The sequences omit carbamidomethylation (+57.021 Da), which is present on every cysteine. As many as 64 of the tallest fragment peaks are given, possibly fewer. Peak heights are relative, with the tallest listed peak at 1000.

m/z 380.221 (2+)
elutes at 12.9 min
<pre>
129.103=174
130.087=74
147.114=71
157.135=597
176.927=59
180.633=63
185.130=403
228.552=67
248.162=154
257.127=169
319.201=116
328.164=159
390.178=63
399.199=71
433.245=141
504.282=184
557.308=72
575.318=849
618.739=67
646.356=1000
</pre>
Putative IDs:
1. IAAANATK (99%)
PTMs: none | Formula: C32H58N10O11 | Intensity explained: 91% | Backbone bonds with an ion: 7 of 7 | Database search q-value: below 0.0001 | Protein's organism: Trichoplusia ni | Order not shown by the fragments: none
Fragment ions: y7+ at 646.356 | y6+ at 575.318 | a2+ at 157.135 | b2+ at 185.130 | y5+ at 504.282 | y1-H2O+ at 129.103 | internal-AAN at 257.127 | internal-AAAN at 328.164 | y2+ at 248.162 | y4+ at 433.245 | y3+ at 319.201 | y1-NH3+ at 130.087 | y6-H2O+ at 557.308 | y1+ at 147.114

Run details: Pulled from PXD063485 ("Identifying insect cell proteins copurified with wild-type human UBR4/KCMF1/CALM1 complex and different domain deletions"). The sample was prepared from Trichoplusia ni. Conditions of this sample: strain: High Five cells; material: purified recombinant human UBR4/KCMF1/CALM1 complex with copurified insect proteins; extract: HisTrap affinity and size-exclusion purification. The digest was prepared with trypsin. Which instrument and fragmentation? Orbitrap Exploris 480 and HCD.